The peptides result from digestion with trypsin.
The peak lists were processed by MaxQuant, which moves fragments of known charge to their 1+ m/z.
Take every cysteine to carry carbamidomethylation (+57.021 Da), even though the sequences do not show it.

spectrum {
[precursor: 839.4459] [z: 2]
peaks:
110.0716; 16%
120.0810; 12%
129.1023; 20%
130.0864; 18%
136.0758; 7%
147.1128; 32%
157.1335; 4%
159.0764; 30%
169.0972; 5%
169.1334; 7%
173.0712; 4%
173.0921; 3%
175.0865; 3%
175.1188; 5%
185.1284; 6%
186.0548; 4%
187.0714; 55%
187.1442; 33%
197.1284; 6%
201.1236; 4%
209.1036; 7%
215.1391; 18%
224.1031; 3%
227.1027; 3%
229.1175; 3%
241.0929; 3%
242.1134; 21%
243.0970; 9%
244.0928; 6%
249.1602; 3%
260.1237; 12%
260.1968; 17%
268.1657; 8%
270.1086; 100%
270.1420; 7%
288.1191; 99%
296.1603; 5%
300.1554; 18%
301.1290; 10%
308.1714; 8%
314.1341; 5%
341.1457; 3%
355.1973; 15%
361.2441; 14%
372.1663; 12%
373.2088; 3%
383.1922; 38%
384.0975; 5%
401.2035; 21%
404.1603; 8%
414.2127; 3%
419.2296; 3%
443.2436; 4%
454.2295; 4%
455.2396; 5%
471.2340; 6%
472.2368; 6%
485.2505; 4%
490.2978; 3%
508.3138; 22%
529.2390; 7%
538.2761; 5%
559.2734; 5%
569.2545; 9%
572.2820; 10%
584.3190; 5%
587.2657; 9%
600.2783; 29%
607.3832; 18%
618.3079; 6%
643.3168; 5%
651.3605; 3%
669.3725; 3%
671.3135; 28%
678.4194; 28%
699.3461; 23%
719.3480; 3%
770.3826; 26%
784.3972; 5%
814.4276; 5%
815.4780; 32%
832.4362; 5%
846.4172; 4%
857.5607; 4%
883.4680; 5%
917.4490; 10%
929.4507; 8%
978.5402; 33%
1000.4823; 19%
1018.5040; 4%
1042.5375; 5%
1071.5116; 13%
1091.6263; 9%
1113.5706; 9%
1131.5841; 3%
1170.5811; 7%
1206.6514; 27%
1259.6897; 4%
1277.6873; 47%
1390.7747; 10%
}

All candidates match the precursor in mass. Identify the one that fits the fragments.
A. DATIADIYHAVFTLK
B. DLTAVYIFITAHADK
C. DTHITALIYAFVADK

Answer: A

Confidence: very high
Ions assigned:
- 110.0716: H immonium
- 120.0810: F immonium
- 129.1023: y1-H2O+
- 130.0864: y1-NH3+
- 136.0758: Y immonium
- 147.1128: y1+
- 157.1335: internal-IA-CO
- 159.0764: a2+
- 173.0921: internal-AT
- 185.1284: internal-IA
- 187.0714: b2+
- 187.1442: internal-TI-CO
- 197.1284: internal-TI-H2O
- 201.1236: internal-DI-CO
- 209.1036: internal-HA
- 215.1391: internal-TI
- 229.1175: internal-DI
- 260.1237: a3+
- 260.1968: y2+
- 270.1086: b3-H2O+
- 288.1191: b3+
- 300.1554: internal-IAD
- 301.1290: internal-YH
- 308.1714: internal-HAV
- 361.2441: y3+
- 372.1663: internal-YHA
- 373.2088: a4+
- 383.1922: b4-H2O+
- 401.2035: b4+
- 414.2127: internal-IYH
- 419.2296: internal-AVFT
- 454.2295: b5-H2O+
- 455.2396: internal-HAVF
- 471.2340: internal-YHAV
- 472.2368: b5+
- 485.2505: internal-IYHA
- 490.2978: y4-H2O+
- 508.3138: y4+
- 529.2390: internal-DIYH
- 559.2734: a6+
- 569.2545: b6-H2O+
- 587.2657: b6+
- 607.3832: y5+
- 678.4194: y6+
- 815.4780: y7+
- 978.5402: y8+
- 1000.4823: b9+
- 1071.5116: b10+
- 1091.6263: y9+
- 1170.5811: b11+
- 1206.6514: y10+
- 1259.6897: y11-H2O+
- 1277.6873: y11+
- 1390.7747: y12+